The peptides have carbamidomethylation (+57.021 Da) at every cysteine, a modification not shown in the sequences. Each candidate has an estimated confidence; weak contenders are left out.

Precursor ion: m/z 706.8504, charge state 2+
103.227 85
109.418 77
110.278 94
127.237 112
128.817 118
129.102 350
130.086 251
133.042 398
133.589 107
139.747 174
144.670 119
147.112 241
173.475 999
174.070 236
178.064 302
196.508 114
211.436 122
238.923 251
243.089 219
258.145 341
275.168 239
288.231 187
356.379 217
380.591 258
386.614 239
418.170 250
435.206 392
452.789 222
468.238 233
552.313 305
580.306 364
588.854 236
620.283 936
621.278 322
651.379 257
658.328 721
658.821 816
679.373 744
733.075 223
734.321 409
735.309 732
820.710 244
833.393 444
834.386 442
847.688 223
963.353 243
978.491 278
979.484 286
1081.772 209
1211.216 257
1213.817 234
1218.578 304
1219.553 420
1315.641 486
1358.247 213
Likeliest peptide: PPGTNLVNGQCQK - very strong
Formula: C58H97N19O20S
Calculated monoisotopic mass: 1411.6878 Da
Observed mass: 1411.686 Da
Specificity: one end was not made by the enzyme
Order taken from the database: G3-L6, G9-Q10
Peak identities: 129.102 = y1-18, 130.086 = y1-17, 133.042 = C(cam) immonium, 147.112 = y1, 258.145 = y2-17, 275.168 = y2, 418.170 = y3-17, 435.206 = y3, 552.313 = a6, 580.306 = b6, 620.283 = y5, 651.379 = a7, 658.328 = y12^2, 679.373 = b7, 734.321 = y6, 833.393 = y7, 978.491 = b10, 1218.578 = y11, 1315.641 = y12

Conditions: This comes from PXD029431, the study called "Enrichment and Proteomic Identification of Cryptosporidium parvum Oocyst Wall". Derived from Cryptosporidium parvum. Oocyst walls purified after excystation (taurocholate/trypsin) on 70% Percoll; freeze-thaw, SDS/urea lysis, sonication; DTT/IAA, trypsin digestion; HPLC fractionation; nanoLC-MS/MS on Orbitrap (Q Exactive Plus), label-free, MaxQuant search. Sample details: strain: IId (subtype A19G1); material: oocyst wall (after excystation); extract: SDS/urea lysate, tryptic peptides. Digest: trypsin. The experiment used HCD for fragmentation.